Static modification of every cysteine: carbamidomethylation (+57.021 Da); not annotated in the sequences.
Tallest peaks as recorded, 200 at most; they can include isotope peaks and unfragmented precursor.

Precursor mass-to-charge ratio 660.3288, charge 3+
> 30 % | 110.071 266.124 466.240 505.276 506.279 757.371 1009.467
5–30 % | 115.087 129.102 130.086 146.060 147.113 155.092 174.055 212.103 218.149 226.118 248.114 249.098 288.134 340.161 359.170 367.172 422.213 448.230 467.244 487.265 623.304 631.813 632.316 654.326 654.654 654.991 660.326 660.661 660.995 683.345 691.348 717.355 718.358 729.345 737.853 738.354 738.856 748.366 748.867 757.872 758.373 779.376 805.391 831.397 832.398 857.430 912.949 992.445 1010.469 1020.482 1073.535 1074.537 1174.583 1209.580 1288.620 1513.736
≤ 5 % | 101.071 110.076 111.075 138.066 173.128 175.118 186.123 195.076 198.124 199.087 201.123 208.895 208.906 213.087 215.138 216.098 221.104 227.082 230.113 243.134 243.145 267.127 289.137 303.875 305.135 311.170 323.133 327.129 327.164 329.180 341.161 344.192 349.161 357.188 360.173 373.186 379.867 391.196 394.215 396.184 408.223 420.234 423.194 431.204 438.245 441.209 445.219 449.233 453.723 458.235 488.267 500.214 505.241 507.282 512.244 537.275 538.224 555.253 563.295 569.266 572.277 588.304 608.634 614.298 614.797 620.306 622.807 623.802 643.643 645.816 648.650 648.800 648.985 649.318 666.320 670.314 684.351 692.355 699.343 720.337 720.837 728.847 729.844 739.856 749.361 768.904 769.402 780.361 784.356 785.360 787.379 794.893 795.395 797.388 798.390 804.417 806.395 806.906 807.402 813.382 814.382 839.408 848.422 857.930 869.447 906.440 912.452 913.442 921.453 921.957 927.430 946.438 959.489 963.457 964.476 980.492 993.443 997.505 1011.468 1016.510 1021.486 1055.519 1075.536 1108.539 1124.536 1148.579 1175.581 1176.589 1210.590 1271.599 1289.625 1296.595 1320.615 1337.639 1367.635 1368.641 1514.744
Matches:
* HQTVPQNTGGKNPDPW[Trp->Kynurenin]AK [fairly confident, 90%]
Mods: oxidation to kynurenine on W16
Error: -0.6 ppm
Matched intensity: 78%
Bond coverage: 17 of 17
Protein: Serotransferrin (TF, P02787)
Position in protein: 554-571
Order taken from the database: none
Fragment assignments:
ion	m/z
y1 +K	147.113
y2 +A	218.149
y3 +W[Trp->Kynurenin]	408.223
y4 +P	505.276
y5 +D	620.306
y6 +P	717.355
y7 +N	831.397
y8 +K	959.489
y9 +G	1016.510
y10 +G	1073.535
y10++	537.275
y11 +T	1174.583
y12 +N	1288.620
y14 +PQ	1513.736
y14++	757.371
y15++ +V	806.906
y16++ +T	857.430
y17++ +Q	921.453
b2 +HQ	266.124
b3 +T	367.172
b4 +V	466.240
b5 +P	563.295
b6 +Q	691.348
b7 +N	805.391
b8 +T	906.440
b8++	453.723
b9 +G	963.457
b10 +G	1020.482
b11 +K	1148.579
b12++ +N	631.813
b14++ +PD	737.853
y1-H2O	129.102
y1-NH3	130.086
y2-NH3	201.123
y3-NH3	391.196
y4-H2O	487.265
y6-H2O	699.343
y7-H2O	813.382
y10-H2O	1055.519
y12-NH3	1271.599
y14-H2O++	748.366
y16-H2O++	848.422
y17-H2O++	912.452
y17-NH3++	912.949
b2-H2O	248.114
b2-NH3	249.098
b3-H2O	349.161
b4-H2O	448.230
b7-H2O	787.379
b9-NH3	946.438
b12-H2O++	622.807
b12-NH3++	623.304
b14-H2O++	728.847
b14-NH3++	729.345
a4	438.245
prec-H2O+++	654.326
prec+++	660.326
GK internal	186.123
PQ-CO internal	198.124
NP internal	212.103
PD internal	213.087
NT internal	216.098
PQ internal	226.118
QT internal	230.113
KN internal	243.145
PW[Trp->Kynurenin] internal	288.134
QTV-H2O internal	311.170
NPD internal	327.129
QTV internal	329.180
PQN internal	340.161
TGGK internal	344.192
GGKN internal	357.188
PW[Trp->Kynurenin]A internal	359.170
PQNT internal	441.209
PDPW[Trp->Kynurenin] internal	500.214
PQNTGG internal	555.253
imm Q	101.071
imm H	110.071
imm H 13C	111.075
b2 13C	267.127
PW[Trp->Kynurenin] internal 13C	289.137
PQN internal 13C	341.161
PW[Trp->Kynurenin]A internal 13C	360.173
b4-H2O 13C	449.233
b4 13C	467.244
y4-H2O 13C	488.267
y4 13C	506.279
y4 13C2	507.282
b12-NH3++ 13C	623.802
b12++ 13C	632.316
prec+++ 13C	660.661
prec+++ 13C2	660.995
b6 13C	692.355
y6 13C	718.358
b14-NH3++ 13C	729.844
b14++ 13C	738.354
b14++ 13C2	738.856
y14-H2O++ 13C	748.867
y14++ 13C	757.872
y14++ 13C2	758.373
b7 13C	806.395
y15++ 13C	807.402
y7 13C	832.398
y16++ 13C	857.930
y17++ 13C	921.957
b10 13C	1021.486
y10 13C	1074.537
y10 13C2	1075.536
y11 13C	1175.581
y11 13C2	1176.589
y12 13C	1289.625
y14 13C	1514.744

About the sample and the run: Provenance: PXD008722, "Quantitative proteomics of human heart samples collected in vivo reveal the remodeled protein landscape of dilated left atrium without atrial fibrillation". Sampled organism(s): Homo sapiens. Experimental condition: material: right atrium biopsy; clinical group: mitral valve regurgitation; fraction: 3. The peptides result from digestion with trypsin. Fragmentation: HCD; instrument: Q Exactive.